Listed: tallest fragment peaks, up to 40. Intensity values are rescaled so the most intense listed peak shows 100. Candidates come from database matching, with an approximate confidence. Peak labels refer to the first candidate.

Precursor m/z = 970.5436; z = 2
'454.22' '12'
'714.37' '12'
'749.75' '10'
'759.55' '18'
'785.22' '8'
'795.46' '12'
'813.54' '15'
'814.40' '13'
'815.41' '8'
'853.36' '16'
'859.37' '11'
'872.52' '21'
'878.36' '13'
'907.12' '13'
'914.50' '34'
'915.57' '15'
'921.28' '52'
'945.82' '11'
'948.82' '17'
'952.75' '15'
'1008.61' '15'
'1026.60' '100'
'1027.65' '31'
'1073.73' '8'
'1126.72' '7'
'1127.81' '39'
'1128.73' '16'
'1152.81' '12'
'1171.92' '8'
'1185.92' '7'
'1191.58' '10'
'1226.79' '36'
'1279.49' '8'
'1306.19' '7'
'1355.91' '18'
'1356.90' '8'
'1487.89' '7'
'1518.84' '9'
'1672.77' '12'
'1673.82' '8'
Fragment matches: y4 = 454.22; y9 = 1026.60; y10 +T = 1127.81; y11 +V = 1226.79; y12 +E = 1355.91; y13 +Y = 1518.84; y15(2+) +GE = 853.36; y16(2+) +K[Label:13C(6)15N(2)] = 921.28; b6 = 714.37; b7 +V = 813.54; b8 +T = 914.50; b15 = 1672.77; y9-H2O = 1008.61; b7-H2O = 795.46; b8 M+1 = 915.57; y9 M+1 = 1027.65; y10 M+1 = 1128.73; y12 M+1 = 1356.90; b15 M+1 = 1673.82
Sequence: VK[Label:13C(6)15N(2)]GEYEVTPPK[Label:13C(6)15N(2)]LEGELK[Label:13C(6)15N(2)] - high, 99%
Elemental formula: C69[13C]18H142N14[15N]6O28
Theoretical neutral mass: 1939.0728 Da
Precursor mass error: -0.1 ppm
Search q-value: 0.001
Protein match: AHNAK nucleoprotein (Ahnak, E9Q616)
Taxon: Mus musculus
Observed mass: 1939.073 Da

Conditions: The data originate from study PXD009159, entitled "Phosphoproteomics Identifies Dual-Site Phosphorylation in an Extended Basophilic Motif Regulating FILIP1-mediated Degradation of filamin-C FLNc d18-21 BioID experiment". The origin of the sample is Mus musculus. The study asks which proteins lie close to the filamin-C (FLNc) Ig-like domains 18-21, including its unique insert, in contracting mouse myotubes, using quantitative BioID. SILAC-labelled C2 myotubes expressing BirA* alone, BirA*-FLNc d18-21 with biotin, or BirA*-FLNc d18-21 without biotin were mixed 1:1:1 before streptavidin pull-down. Conditions of this sample: strain: C2; material: myotubes; treatment: electrical pulse stimulation 4 h; time: differentiation day 4; extract: streptavidin pull-down of biotinylated proteins; mixed conditions: BirA* control, BirA*-FLNc d18-21 with biotin, BirA*-FLNc d18-21 without biotin. Enzyme: trypsin. The mass spectrometer used for acquisition was LTQ Orbitrap Elite. Low-resolution MS/MS; allow 0.5 m/z on fragment masses.